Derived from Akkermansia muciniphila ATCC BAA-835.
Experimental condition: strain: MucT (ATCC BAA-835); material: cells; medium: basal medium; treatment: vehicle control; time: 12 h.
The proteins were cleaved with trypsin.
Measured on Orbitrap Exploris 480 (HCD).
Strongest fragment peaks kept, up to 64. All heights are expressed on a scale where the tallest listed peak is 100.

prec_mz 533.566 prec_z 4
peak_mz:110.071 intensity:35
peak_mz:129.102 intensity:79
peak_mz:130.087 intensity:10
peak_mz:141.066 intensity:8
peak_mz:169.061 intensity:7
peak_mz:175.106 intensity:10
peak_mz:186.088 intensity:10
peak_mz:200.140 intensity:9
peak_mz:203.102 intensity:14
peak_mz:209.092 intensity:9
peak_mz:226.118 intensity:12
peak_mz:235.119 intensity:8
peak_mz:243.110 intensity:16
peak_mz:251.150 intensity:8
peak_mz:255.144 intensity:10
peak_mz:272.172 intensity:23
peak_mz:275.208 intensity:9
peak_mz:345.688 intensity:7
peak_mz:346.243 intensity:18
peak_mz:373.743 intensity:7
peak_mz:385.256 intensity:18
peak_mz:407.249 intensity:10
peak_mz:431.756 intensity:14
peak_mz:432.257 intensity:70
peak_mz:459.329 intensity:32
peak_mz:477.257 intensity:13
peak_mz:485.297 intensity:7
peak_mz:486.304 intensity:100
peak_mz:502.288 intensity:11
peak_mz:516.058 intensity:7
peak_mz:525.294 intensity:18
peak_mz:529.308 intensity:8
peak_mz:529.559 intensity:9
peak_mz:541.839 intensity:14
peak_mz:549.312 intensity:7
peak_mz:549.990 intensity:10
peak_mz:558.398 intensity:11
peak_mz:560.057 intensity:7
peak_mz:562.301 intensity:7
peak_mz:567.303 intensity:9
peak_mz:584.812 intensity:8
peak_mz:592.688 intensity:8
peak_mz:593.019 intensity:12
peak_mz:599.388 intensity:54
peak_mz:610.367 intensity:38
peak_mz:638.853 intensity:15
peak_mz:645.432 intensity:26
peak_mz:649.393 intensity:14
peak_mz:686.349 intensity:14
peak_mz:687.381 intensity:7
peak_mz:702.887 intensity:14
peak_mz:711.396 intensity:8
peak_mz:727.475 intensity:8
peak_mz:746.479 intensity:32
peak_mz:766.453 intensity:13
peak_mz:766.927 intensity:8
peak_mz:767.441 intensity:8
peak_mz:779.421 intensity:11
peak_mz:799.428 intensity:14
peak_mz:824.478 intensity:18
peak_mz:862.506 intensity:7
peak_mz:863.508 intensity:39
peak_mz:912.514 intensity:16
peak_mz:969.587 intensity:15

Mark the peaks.
110.071 immonium H, 169.061 b2-NH3, 186.088 b2, 243.110 b3, 251.150 internal IH, 255.144 y2-NH3, 272.172 y2, 385.256 y3, 407.249 y10+++, 485.297 y8++, 486.304 y4, 525.294 b10++, 529.308 parent-NH3++++, 529.559 parent-NH3++++ M+1, 541.839 y9++, 549.312 b15+++, 549.990 y14+++, 592.688 y15+++, 593.019 y15+++ M+1, 599.388 y5, 610.367 y10++, 638.853 b12++, 649.393 y17+++, 686.349 b7, 702.887 b13++, 727.475 y6, 766.927 b14++, 799.428 b8, 824.478 y14++, 912.514 b9, 969.587 y8

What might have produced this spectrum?
#1 ANGLKSDLIHINQKLTIPR [0.99]

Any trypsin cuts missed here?
2, located after K5 and K14.

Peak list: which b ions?
b2, b3, b7, b8, b9, b10, b12, b13, b14 and b15.

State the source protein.
Peptidoglycan-binding LysM (Amuc_0821, B2UQB9), residues 144 to 162.